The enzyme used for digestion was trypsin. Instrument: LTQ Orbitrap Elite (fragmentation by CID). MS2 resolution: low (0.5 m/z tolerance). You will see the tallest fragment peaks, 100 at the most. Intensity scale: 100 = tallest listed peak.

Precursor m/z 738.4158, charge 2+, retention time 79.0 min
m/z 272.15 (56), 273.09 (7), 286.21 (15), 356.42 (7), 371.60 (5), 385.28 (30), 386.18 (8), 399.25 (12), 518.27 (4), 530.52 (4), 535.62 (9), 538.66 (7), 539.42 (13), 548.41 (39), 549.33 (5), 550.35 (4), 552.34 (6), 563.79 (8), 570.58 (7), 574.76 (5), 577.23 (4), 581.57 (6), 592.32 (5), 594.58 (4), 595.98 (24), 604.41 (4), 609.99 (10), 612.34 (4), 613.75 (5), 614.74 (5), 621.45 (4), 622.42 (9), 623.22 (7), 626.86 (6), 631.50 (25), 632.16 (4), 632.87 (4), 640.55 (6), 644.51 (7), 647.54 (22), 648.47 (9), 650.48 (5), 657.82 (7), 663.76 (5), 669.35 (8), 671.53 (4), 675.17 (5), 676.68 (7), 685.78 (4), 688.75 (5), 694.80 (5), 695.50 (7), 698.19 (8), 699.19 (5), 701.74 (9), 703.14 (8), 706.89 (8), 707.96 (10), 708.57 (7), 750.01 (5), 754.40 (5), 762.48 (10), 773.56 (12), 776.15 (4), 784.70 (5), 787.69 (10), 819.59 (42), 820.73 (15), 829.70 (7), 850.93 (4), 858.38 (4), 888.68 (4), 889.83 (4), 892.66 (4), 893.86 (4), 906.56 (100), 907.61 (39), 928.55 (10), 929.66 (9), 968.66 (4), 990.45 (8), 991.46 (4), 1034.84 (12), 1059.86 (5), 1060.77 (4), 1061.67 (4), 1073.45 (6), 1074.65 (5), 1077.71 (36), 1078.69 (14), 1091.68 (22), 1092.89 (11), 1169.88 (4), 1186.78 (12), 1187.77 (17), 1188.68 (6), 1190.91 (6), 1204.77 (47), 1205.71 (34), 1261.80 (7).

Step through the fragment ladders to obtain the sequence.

The precursor's neutral mass is 1474.817 Da, given m/z 738.4158 and charge 2+.

y ions: C-terminus first, starting mass water plus a proton (19.018):
y2 272.15: +253.13 = maybe P + R; order not shown
y3 385.28: +113.13 = L/I
y4 548.41: +163.13 = Y
y5 647.54: +99.13 = V
y6 762.48: +114.94 = D
y7 819.59: +57.11 = G
y8 906.56: +86.97 = S
y(n) 1077.71: +171.15 = maybe G + N; order not shown
y(n) 1261.80: +184.09 = maybe A + L/I, or P + S; order not shown
From the final y ion to the full peptide (MH+): 214.02 = maybe D + V, or L/I + T; order not shown

Starting from a proton (1.007), the b series reads from the N-terminus:
b(n) 286.21: +285.20 = maybe E + R, or V + W; order not shown
b(n) 399.25: +113.04 = L/I
b(n) 570.58: +171.33 = maybe G + N; order not shown
b(n) 829.70: +259.12 = maybe C + R, or K/Q + M; order not shown
b(n) 928.55: +98.85 = V
b(n) 1091.68: +163.13 = Y
b(n) 1204.77: +113.09 = L/I
Between the last b ion and the whole peptide (MH+ - H2O): 253.04 = maybe P + R; order not shown

Between the cleavages of b 286.21 and y 1261.80, by the precursor mass: 71.18 = A

These singly charged ions give only part of the sequence: (214.02 Da)AL(171.33 Da)SGDVYL(253.13 Da). I and L are not distinguished.

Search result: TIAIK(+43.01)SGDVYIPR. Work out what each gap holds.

214.02 = TI (calculated 214.132)
171.33 = K(+43.01) (calculated 171.101)
253.13 = PR (calculated 253.154)
The peptide's calculated mass is 1474.814 Da.

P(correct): 0.90
Identified fragments: 272.15 = y2+, 385.28 = y3+, 548.41 = y4+, 647.54 = y5+, 762.48 = y6+, 819.59 = y7+, 906.56 = y8+, 1077.71 = y9+, 539.42 = y9++, 595.98 = y10++, 1261.80 = y11+, 631.50 = y11++, 286.21 = b3+, 399.25 = b4+, 570.58 = b5+, 829.70 = b8+, 928.55 = b9+, 1091.68 = b10+, 1204.77 = b11+, 552.34 = b5-H2O+, 640.55 = b6-NH3+, 1186.78 = b11-H2O+, 1187.77 = b11-NH3+, 386.18 = y3+ isotope, 549.33 = y4+ isotope, 648.47 = y5+ isotope, 820.73 = y7+ isotope, 907.61 = y8+ isotope, 1078.69 = y9+ isotope, 1188.68 = b11-NH3+ isotope, 1205.71 = b11+ isotope